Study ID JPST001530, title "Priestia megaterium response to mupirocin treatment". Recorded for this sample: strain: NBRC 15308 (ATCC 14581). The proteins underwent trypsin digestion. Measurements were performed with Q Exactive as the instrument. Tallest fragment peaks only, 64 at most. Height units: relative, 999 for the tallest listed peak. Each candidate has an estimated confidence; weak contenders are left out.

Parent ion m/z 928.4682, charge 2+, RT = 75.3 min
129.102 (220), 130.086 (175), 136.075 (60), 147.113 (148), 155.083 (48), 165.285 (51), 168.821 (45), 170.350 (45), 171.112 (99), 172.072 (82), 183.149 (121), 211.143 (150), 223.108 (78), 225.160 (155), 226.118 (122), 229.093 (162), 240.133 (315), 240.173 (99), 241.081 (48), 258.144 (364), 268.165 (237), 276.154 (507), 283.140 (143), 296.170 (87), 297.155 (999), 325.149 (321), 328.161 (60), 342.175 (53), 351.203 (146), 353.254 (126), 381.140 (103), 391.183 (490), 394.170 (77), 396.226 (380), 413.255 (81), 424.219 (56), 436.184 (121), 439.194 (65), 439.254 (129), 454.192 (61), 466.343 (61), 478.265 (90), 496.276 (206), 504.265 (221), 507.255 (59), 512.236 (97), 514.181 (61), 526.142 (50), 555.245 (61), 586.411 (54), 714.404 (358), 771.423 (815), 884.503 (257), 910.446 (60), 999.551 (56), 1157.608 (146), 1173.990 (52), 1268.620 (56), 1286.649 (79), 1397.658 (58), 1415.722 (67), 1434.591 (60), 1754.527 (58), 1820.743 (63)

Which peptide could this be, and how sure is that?
VGNGLEEGTDIGPLIDEK
How sure: high

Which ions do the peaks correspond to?
129.102 a2, 130.086 y1-NH3, 147.113 y1, 171.112 internal-GL, 172.072 internal-GN, 183.149 internal-PL-CO, 211.143 internal-PL, 229.093 internal-GNG, 258.144 y2-H2O, 268.165 internal-IGP, 276.154 y2, 328.161 b4, 342.175 internal-GNGL, 391.183 y3, 424.219 b5-NH3, 439.254 internal-PLID, 504.265 y4, 714.404 y6, 771.423 y7, 884.503 y8, 999.551 y9, 1157.608 y11, 1268.620 y12-H2O, 1286.649 y12, 1397.658 y13-H2O

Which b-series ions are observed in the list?
b4.

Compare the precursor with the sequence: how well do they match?
By calculation the m/z is 928.4678, which means an error of +0.4 ppm.

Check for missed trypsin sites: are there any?
There are none.